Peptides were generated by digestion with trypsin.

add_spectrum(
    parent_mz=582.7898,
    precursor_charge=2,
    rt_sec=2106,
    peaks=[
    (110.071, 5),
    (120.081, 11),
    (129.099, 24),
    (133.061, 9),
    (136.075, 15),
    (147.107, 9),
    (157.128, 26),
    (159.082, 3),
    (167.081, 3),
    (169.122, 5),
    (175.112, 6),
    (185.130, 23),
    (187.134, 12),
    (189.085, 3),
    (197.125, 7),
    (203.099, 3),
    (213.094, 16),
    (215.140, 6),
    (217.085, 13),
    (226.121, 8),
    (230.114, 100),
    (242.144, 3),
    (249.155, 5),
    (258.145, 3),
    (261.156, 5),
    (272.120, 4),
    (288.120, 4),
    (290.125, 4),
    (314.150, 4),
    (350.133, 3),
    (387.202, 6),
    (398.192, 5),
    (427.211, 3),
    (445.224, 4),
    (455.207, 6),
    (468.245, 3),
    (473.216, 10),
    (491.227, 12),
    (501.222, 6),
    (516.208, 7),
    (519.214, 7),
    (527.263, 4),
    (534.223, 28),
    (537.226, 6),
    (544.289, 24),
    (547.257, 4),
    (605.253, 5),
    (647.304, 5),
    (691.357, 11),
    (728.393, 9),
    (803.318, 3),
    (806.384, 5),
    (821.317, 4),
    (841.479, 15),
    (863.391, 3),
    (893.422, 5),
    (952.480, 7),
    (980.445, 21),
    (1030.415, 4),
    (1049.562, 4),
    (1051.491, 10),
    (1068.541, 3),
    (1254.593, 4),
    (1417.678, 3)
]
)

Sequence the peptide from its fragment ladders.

Precursor record: m/z 582.7898 | charge 2+ | neutral mass 1163.565 Da.

y series | from C-terminus | start H2O + H+ (19.018):
y2 261.156: +242.138 = tentatively E + L/I, or K + N, order unknown
y4 544.289: +283.133 = tentatively P + W, order unknown
y5 691.357: +147.068 = F
y6 806.384: +115.027 = D
y7 893.422: +87.038 = S
y8 980.445: +87.023 = S
y9 1051.491: +71.046 = A
Last y ion to whole peptide (MH+): 113.08 = L/I

The steps fix LASSDF<283.133><242.138>, where a mass stands for residues that they leave open. Leu and Ile weigh the same, so both are written L.

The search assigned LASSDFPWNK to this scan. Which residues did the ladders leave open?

283.133 Da is PW, whose residues add up to 283.132.
242.138 Da is NK, whose residues add up to 242.138.
The peptide's calculated mass is 1163.561 Da.

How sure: 99%
Assigned peaks: F immonium = 120.081; b2 = 185.130; y2 = 261.156; y4-NH3 = 527.263; y4 = 544.289; y5 = 691.357; y6 = 806.384; y7 = 893.422; y8 = 980.445; y9 = 1051.491